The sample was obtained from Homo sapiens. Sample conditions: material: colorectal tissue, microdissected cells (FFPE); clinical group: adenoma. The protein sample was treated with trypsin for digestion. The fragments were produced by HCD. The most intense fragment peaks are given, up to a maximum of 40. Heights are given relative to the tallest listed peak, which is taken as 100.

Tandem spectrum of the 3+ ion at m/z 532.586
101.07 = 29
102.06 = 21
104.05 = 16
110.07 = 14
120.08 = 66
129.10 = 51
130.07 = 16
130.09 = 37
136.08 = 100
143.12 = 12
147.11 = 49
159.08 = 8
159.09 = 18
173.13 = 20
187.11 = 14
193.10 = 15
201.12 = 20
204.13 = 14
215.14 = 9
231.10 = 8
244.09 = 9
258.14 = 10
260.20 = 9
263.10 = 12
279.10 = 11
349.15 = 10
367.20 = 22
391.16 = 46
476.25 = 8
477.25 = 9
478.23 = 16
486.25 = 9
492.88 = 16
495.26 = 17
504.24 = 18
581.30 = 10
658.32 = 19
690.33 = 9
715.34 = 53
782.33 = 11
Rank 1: FDQIYDVGYQYGK (confidence 0.99)
PTMs: none
Molecular formula: C75H102N16O23
Share of listed intensity explained: 72%
Cleavages seen: 10 of 12
Source protein: Patatin-like phospholipase domain-containing protein 6 (PNPLA6, Q8IY17)
Protein positions: 1239-1251
Stretches of unproven order: F1-D2, Y5-D6
Fragment annotation:
147.11 → y1
204.13 → y2
367.20 → y3
495.26 → y4
658.32 → y5
715.34 → y6
263.10 → b2
391.16 → b3
504.24 → b4
782.33 → b6
129.10 → y1-H2O
130.09 → y1-NH3
187.11 → y2-NH3
477.25 → y4-H2O
478.23 → y4-NH3
476.25 → a4
244.09 → int(DQ)
279.10 → int(YD)
349.15 → int(GYQ)
101.07 → imm Q
120.08 → imm F
136.08 → imm Y